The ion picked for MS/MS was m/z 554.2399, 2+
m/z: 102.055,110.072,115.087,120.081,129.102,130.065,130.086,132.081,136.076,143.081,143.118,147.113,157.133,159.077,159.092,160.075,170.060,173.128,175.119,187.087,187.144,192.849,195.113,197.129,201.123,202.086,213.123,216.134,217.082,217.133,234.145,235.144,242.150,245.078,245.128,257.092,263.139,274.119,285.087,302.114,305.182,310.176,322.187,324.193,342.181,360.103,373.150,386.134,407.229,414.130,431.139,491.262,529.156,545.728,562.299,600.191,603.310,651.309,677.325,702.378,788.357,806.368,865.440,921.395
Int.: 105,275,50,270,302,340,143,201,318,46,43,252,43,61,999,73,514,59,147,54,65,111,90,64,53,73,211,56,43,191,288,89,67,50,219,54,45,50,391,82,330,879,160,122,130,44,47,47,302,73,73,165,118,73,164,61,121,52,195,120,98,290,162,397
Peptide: WDEDAWASK
Confidence: 99%
Formula: C50H66N12O17
Mass error: -1.5 ppm
Matched intensity: 38%
Source protein: Vinculin (VCL, P18206)
Position in protein: 253-261
Interpreted peaks:
102.055: imm. E
129.102: y1-H2O
130.086: y1-NH3
147.113: y1
159.092: imm. W
216.134: y2-H2O
234.145: y2
274.119: a2
302.114: b2
305.182: y3
360.103: int(DED)
373.150: int(DAW)
431.139: int(DEDA)
491.262: y4
545.728: precursor-NH3^2
562.299: y5
677.325: y6
788.357: y7-H2O
806.368: y7
921.395: y8

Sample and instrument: Derived from Homo sapiens. The sample: material: saliva; clinical group: healthy; fraction: 5. Frag. method: HCD.